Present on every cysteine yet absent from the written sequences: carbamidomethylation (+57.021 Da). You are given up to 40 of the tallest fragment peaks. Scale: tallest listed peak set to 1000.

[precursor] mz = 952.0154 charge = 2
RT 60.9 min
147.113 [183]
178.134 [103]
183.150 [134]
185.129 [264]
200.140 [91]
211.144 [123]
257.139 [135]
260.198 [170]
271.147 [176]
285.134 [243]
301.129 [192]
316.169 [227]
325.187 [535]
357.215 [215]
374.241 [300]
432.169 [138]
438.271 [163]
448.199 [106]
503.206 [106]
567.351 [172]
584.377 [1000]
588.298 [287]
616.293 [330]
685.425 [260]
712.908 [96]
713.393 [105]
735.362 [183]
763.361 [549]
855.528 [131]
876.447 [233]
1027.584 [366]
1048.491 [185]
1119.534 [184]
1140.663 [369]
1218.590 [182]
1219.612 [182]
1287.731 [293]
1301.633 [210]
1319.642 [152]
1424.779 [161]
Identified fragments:
ion	m/z
y1+	147.113
y2+	260.198
y3+	374.241
y5+	584.377
y6+	685.425
y8+	855.528
y10+	1027.584
y11+	1140.663
y12+	1287.731
y13+	1424.779
y13++	712.908
b2+	185.129
b3+	316.169
b5+	616.293
b6+	763.361
b7+	876.447
b9+	1048.491
b10+	1119.534
b11+	1218.590
b12+	1319.642
y3-NH3+	357.215
y5-NH3+	567.351
b12-H2O+	1301.633
a5+	588.298
a6+	735.362
PL-CO internal	183.150
PL internal	211.144
HF-CO internal	257.139
HF internal	285.134
YH internal	301.129
PLN internal	325.187
MYH internal	432.169
PLNL internal	438.271
YHF internal	448.199
AMYH internal	503.206
Ranked matches:
1. IAMYHFLGDAVTPLNLK (almost certain)
Modifications: none; Molecular formula: C89H139N21O23S; Monoisotopic mass: 1902.0073 Da; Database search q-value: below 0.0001; Precursor neutral mass: 1902.016 Da; Order not shown by the fragments: I1-A2, G8-D9, P13-L14

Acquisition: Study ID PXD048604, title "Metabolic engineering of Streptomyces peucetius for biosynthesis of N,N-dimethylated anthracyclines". The biological material was derived from Streptomyces peucetius subsp. caesius. The proteins underwent trypsin digestion. Measured on Q Exactive HF (HCD).